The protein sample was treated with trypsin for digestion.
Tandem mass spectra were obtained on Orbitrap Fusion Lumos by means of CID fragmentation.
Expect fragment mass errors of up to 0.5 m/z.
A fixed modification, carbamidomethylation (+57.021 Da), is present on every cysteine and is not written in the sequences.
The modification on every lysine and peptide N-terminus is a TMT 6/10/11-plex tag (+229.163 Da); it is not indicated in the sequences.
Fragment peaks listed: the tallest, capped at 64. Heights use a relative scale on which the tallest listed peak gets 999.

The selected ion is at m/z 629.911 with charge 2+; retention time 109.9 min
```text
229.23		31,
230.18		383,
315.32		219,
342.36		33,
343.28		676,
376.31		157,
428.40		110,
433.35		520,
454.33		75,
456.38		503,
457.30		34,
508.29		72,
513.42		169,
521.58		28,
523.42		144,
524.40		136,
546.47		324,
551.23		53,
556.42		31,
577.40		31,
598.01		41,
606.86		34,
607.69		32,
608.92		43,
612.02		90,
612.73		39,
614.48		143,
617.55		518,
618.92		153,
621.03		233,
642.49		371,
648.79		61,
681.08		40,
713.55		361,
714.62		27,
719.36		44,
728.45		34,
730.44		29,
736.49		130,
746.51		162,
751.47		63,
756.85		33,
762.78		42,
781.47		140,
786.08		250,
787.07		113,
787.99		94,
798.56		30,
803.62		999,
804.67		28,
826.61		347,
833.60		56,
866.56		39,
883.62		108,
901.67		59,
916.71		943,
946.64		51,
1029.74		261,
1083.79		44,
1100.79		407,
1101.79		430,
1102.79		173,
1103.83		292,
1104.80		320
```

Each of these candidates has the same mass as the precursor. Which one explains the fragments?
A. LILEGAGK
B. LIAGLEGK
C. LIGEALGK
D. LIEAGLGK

C (LIGEALGK). Matches (b and y ions) = 8 for A, 8 for B, 14 for C and 10 for D.

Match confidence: near certain
Assigned peaks:
| m/z | ion |
|---|---|
| 376.31 | y_1 |
| 433.35 | y_2 |
| 546.47 | y_3 |
| 617.55 | y_4 |
| 746.51 | y_5 |
| 803.62 | y_6 |
| 916.71 | y_7 |
| 343.28 | b_1 |
| 456.38 | b_2 |
| 513.42 | b_3 |
| 642.49 | b_4 |
| 713.55 | b_5 |
| 826.61 | b_6 |
| 883.62 | b_7 |
| 728.45 | y_5-H2O |
| 315.32 | a_1 |
| 428.40 | a_2 |
| 614.48 | a_4 |
| 798.56 | a_6 |
| 621.03 | p-H2O²⁺ |
| 457.30 | b_2 iso1 |
| 714.62 | b_5 iso1 |
| 804.67 | y_6 iso1 |